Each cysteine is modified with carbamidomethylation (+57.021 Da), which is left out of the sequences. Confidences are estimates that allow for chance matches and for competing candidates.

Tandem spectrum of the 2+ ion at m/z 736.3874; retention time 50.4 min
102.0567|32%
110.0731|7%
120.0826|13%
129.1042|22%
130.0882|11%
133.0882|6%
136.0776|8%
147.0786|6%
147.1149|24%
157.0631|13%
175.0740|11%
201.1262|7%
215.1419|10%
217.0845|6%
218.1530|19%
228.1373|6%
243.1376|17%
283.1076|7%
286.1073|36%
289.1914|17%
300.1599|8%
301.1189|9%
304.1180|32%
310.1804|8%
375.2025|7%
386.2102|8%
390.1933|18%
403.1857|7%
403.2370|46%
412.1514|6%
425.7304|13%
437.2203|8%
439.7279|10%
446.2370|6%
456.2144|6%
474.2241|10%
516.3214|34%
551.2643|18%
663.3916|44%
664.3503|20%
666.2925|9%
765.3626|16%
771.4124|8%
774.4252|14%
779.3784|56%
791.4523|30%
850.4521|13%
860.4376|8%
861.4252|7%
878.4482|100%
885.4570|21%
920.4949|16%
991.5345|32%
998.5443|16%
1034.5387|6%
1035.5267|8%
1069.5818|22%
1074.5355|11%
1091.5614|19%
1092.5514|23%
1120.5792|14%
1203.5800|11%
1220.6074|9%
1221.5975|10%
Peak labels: y1 +K at 147.1149; y2 +Y at 310.1804; y6 at 771.4124; y6(2+) at 386.2102; y7 +N at 885.4570; y8 +I at 998.5443; y9 +A at 1069.5818; b2 +SS at 175.0740; b3 +E at 304.1180; b4 +V at 403.1857; b5 +A at 474.2241; y1-18 at 129.1042; y1-17 at 130.0882; b2-18 at 157.0631; b3-18 at 286.1073; b5-18 at 456.2144; a2 at 147.0786; int(EVA) at 300.1599; imm E at 102.0567; imm F at 120.0826; imm Y at 136.0776
Peptide matches:
1) SSEVAINSFNLYK | 0.99
Mods: none
Precursor error: +16.8 ppm
Share of listed intensity explained: 30%
Bond coverage: 8 of 12
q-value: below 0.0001
Source protein: PD-(D/E)XK motif protein (MX635_10175, A0AAW8REZ8)
Order not fixed by the main ion series: S8-L11

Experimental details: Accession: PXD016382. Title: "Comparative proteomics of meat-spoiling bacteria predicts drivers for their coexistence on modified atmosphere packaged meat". Sample details: material: bacterial cells; medium: meat simulation medium; time: exponential growth phase. The proteins had been digested by trypsin. Mass spectrometer: Q Exactive HF-X. Fragmentation method: HCD.